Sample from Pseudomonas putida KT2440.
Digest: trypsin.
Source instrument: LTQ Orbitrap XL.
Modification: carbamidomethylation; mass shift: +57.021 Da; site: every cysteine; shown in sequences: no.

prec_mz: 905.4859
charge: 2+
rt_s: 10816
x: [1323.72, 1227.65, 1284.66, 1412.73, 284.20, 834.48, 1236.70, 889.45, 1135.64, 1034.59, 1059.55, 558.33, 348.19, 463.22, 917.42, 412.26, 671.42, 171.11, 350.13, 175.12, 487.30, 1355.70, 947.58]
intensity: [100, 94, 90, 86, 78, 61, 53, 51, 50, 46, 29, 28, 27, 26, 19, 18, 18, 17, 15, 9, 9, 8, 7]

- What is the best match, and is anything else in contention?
  TGLSQSTTSLYLAALQR (0.99)

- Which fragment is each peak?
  {"171.11": "int GL", "175.12": "y1", "348.19": "int YLA", "487.30": "y4", "558.33": "y5", "671.42": "y6", "834.48": "y7", "947.58": "y8", "1034.59": "y9", "1135.64": "y10", "1236.70": "y11", "1323.72": "y12"}

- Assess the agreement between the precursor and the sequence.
  theoretical_mz=905.4889; error=-3.3 ppm.